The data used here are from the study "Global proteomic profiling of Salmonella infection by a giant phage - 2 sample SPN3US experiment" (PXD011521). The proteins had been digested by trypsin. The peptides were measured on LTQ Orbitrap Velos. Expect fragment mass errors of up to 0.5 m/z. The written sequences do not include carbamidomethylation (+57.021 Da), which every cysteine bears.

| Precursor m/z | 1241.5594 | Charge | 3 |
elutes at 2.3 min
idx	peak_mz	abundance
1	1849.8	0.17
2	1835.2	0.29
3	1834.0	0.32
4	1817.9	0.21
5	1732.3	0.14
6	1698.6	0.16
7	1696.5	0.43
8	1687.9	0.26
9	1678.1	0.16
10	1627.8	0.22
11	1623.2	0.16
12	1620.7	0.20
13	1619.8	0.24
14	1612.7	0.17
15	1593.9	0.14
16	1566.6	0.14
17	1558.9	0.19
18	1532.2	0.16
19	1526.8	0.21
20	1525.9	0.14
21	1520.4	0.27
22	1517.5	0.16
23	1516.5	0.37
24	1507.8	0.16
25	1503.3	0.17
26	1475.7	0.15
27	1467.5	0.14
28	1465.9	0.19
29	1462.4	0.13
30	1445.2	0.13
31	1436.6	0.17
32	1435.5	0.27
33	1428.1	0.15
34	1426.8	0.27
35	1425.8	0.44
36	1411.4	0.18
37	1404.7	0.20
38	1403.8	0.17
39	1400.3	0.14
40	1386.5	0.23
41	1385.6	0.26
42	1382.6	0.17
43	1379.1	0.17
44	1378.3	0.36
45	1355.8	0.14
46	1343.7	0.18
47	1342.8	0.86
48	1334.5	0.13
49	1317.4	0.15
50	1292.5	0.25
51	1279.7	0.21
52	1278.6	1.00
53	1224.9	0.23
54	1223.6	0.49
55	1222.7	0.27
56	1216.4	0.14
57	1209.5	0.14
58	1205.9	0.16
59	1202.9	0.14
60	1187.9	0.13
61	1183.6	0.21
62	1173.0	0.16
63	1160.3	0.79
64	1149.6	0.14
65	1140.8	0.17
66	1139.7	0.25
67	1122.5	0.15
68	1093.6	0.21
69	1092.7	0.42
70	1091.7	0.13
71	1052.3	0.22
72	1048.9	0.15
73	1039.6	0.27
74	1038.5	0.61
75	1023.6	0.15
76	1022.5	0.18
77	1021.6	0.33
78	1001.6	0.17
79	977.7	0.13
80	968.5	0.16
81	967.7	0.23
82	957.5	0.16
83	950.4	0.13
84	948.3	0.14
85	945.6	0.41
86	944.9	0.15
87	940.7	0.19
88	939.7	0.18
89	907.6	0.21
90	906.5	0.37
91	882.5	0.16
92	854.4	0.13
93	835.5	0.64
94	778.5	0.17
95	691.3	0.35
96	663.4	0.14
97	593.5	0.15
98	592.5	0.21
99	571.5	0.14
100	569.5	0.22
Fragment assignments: 592.5 [y5], 663.4 [a6 or y6], 691.3 [b6], 778.5 [y7], 835.5 [y8], 854.4 [b7], 906.5 [y9], 907.6 [y9 13C], 945.6 [y18 2+], 977.7 [y10], 1021.6 [b9-NH3], 1022.5 [b9-NH3 13C], 1038.5 [b9], 1039.6 [b9 13C], 1092.7 [y11], 1093.6 [y11 13C], 1139.7 [b10], 1140.8 [b10 13C], 1149.6 [b20 2+], 1222.7 [b11-H2O], 1278.6 [y13], 1279.7 [y13 13C], 1400.3 [b25-H2O 2+], 1403.8 [b12], 1425.8 [y14], 1426.8 [y14 13C], 1435.5 [y27 2+], 1526.8 [y15], 1619.8 [b14], 1620.7 [b14 13C], 1627.8 [y16], 1696.5 [b31 2+], 1834.0 [b16]
Peptide call: YDANNIYLATTYSETLN(deam)M(ox)TTFGEDAAGDAFIANK 0.40; else YDANNIYLATTYSETLNM(ox)TTFGEDAAGDAFIANK selected as M+1 0.40
Neutral mass: 3721.656 Da